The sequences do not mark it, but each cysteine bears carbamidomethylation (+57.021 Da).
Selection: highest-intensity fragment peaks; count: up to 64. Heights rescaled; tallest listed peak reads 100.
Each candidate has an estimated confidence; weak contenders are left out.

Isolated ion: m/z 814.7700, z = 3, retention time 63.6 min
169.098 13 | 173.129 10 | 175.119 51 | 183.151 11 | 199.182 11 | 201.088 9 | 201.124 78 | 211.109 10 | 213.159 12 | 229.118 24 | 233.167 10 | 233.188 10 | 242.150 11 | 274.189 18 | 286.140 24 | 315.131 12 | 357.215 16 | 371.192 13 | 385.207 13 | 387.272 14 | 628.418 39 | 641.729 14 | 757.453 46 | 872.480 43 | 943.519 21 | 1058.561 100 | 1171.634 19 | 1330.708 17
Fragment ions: 175.119 (y(1)), 274.189 (y(2)), 387.272 (y(3)), 628.418 (y(5)), 757.453 (y(6)), 872.480 (y(7)), 943.519 (y(8)), 1058.561 (y(9)), 1171.634 (y(10)), 229.118 (b(2)), 286.140 (b(3)), 385.207 (b(4)), 211.109 (b(2)-H2O), 201.124 (a(2)), 357.215 (a(4)), 213.159 (int(LV)), 242.150 (int(QI)), 315.131 (int(GEQ)), 371.192 (int(EQI))
Candidate: DLGVGEQITTVSAIDADELQLVR - 99%
Modifications: none | Formula: C104H176N28O39 | Calculated mass: 2441.2649 Da | Share of listed intensity explained: 84% | Cleavages seen: 12 of 22 | From protein: FAT atypical cadherin 1 (Fat1, A0A1L1SQU7) | Residues: 582-604 | Organism: Mus musculus | Observed mass: 2441.288 Da

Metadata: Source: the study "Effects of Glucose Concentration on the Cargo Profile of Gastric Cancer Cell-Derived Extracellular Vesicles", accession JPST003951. Organism of origin: Mus musculus. The enzyme used for digestion was trypsin. Mass spectrometer used: Q Exactive.